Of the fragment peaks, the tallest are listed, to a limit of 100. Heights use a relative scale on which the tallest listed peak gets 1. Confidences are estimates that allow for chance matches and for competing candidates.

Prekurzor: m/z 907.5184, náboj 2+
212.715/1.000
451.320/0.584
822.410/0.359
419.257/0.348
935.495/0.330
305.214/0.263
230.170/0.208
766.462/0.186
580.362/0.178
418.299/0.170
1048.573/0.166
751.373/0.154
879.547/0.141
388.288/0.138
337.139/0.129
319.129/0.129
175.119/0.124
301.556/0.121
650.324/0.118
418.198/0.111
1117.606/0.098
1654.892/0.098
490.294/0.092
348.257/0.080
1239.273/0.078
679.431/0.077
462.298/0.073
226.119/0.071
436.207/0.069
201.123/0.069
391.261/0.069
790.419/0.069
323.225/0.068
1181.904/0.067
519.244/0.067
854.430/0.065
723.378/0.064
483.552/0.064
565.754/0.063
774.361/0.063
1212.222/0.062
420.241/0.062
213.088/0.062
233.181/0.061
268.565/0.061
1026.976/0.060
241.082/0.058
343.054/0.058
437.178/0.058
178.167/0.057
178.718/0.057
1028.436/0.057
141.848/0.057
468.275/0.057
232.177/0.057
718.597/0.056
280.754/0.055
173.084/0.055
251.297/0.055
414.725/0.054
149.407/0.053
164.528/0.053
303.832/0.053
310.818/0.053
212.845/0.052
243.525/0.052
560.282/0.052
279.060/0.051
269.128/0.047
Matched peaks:
y1 451.320
y2 580.362
y3 679.431
y4 766.462
y5 879.547
b1 419.257
b2 490.294
b3 650.324
b4 751.373
b5 822.410
b6 935.495
b7 1048.573
b8-H2O 1117.606
a1 391.261
a2 462.298
a4 723.378
cleaved tag 305.214
Top candidate: (+304.21)-NAC(+57.02)TAILSVEK(+304.21)
ID confidence: 99%
Mods: a TMTpro tag on the N-terminus, carbamidomethylation on C3 and a TMTpro tag on K11 | Calculated monoisotopic mass: 1813.0265 Da | Error: -2.3 ppm | Explained intensity: 41% | Bond coverage: 10 of 10 | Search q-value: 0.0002 | From protein: Methyltransferase 22, Kin17 lysine (Mettl22, D3Z9R2) | Location: 359-369 | Organism: Rattus norvegicus | Neutral mass: 1813.022 Da | Order not fixed by the main ion series: none

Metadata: Material from Rattus norvegicus was analysed. The sample: material: whole brain. Cleavage enzyme: trypsin. Note that the data were acquired on Orbitrap Fusion with HCD fragmentation.